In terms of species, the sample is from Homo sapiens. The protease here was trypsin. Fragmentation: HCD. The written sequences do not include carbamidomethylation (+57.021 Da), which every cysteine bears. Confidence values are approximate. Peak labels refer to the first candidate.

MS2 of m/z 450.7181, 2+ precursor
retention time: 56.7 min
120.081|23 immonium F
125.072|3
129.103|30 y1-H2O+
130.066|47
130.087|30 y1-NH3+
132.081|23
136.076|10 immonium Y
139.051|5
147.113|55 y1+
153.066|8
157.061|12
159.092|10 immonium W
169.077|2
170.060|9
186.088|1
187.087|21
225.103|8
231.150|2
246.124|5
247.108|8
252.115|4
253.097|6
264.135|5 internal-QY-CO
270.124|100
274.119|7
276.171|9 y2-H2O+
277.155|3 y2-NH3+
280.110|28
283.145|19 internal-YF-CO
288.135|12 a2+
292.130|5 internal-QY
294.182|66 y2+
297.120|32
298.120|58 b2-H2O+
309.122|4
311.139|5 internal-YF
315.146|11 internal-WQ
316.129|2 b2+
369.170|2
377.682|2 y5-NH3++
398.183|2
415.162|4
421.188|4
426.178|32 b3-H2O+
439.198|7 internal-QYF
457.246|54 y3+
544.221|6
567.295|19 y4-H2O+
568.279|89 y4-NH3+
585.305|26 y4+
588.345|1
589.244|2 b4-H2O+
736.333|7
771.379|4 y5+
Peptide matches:
* EWQYFK, 99%
Formula: C45H57N9O11 | Monoisotopic mass: 899.4178 Da | Mass error: +4.3 ppm | Source protein: N-acetylgalactosaminyltransferase 7 (GALNT7, Q86SF2) | Location: 607-612 | Species: Homo sapiens | Precursor neutral mass: 899.422 Da | Residues the ladder does not order: none